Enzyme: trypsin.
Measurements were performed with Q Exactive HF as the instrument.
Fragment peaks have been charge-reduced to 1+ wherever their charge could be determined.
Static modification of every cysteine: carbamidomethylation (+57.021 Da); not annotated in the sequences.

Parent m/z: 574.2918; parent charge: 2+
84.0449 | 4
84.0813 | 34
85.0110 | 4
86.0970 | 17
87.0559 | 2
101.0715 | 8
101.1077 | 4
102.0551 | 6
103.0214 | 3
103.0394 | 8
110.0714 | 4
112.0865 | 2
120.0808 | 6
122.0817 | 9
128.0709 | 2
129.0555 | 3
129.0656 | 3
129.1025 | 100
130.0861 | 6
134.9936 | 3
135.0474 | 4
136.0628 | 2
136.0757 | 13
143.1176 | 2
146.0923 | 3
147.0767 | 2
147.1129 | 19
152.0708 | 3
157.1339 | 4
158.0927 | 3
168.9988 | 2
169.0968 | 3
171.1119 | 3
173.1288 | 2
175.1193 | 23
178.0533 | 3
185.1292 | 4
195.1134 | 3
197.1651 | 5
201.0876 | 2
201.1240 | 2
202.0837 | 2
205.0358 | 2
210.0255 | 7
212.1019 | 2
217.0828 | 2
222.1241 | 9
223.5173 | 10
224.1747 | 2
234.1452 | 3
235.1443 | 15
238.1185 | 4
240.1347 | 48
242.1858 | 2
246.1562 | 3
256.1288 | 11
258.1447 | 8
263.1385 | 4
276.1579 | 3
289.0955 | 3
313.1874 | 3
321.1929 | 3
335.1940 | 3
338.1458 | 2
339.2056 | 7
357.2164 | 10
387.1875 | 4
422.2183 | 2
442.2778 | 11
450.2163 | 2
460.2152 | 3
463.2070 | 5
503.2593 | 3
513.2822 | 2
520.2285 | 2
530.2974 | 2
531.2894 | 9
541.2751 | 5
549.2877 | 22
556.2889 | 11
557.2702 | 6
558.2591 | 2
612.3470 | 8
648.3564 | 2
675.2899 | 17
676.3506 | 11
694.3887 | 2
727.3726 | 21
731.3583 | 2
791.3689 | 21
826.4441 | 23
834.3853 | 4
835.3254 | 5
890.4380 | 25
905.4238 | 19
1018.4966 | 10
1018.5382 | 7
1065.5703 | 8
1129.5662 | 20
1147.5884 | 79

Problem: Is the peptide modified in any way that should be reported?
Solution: Yes, namely oxidation on M6.

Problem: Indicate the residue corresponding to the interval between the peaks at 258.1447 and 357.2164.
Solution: Observed 99.0717, residue mass 99.0684, matched to valine (V).

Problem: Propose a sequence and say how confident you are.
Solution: EKVDSM[+15.9949]GPIR (99%)

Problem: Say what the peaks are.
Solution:
84.0449 → Imm-E-H2O
84.0813 → Imm-K-NH3
86.0970 → Imm-L/I
101.1077 → Imm-K
102.0551 → a1+
112.0865 → Imm-R-NH3
158.0927 → y1-NH3+
175.1193 → y1+
240.1347 → b2-H2O+
258.1447 → b2+
339.2056 → b3-H2O+
357.2164 → b3+
387.1875 → y7-H2O++
442.2778 → y4+
612.3470 → y6-CH4SO+
676.3506 → y6+
727.3726 → y7-CH4SO+
791.3689 → y7+
826.4441 → y8-CH4SO+
890.4380 → y8+
1018.5382 → y9+